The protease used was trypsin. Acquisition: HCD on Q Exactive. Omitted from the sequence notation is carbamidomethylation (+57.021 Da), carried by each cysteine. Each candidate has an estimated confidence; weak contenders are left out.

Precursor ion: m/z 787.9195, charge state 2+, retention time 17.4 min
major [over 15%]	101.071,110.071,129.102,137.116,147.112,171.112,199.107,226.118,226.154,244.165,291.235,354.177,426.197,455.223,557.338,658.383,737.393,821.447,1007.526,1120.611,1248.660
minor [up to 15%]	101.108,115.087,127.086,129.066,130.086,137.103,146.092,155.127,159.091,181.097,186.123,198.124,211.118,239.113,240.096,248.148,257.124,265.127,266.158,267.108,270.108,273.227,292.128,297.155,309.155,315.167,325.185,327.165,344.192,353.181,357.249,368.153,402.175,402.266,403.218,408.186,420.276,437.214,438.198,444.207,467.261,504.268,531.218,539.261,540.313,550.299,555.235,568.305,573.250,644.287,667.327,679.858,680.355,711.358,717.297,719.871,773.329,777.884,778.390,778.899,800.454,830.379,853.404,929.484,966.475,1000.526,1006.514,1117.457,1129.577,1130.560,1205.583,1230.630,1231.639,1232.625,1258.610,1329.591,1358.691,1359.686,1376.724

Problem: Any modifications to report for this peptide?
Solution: Yes. Modification(s): a heavy SILAC label on K11 and a heavy SILAC label on K12.

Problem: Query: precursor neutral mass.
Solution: 1573.824 Da, where the mass equals 2 times (m/z − 1.00728).

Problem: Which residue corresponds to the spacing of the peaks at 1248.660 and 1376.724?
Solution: The step is 128.064; glutamine (Q) has residue mass 128.059 and matches it.

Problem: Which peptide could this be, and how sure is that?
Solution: TPQQLWYTHEK[+8.0142]K[+8.0142], probability 99%

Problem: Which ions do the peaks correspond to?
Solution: imm Q (101.071); imm H (110.071); y1-H2O (137.116); y1 (155.127); imm W (159.091); a2 (171.112); b2-H2O (181.097); b2 (199.107); y2-H2O (273.227); y2 (291.235); b3-H2O (309.155); b3 (327.165); internal-PQQ (354.177); internal-THE (368.153); internal-YTH (402.175); y3-H2O (402.266); internal-HEK[+8.0142] (403.218); y3 (420.276); b4-H2O (437.214); b4-NH3 (438.198); b4 (455.223); internal-PQQL (467.261); y7++ (504.268); internal-YTHE (531.218); y4-NH3 (540.313); b5-H2O (550.299); y4 (557.338); b5 (568.305); y5 (658.383); y10-H2O++ (679.858); y10-NH3++ (680.355); y11++ (737.393); y6 (821.447); y7 (1007.526); y8 (1120.611); y9-NH3 (1231.639); y9 (1248.660); y10 (1376.724)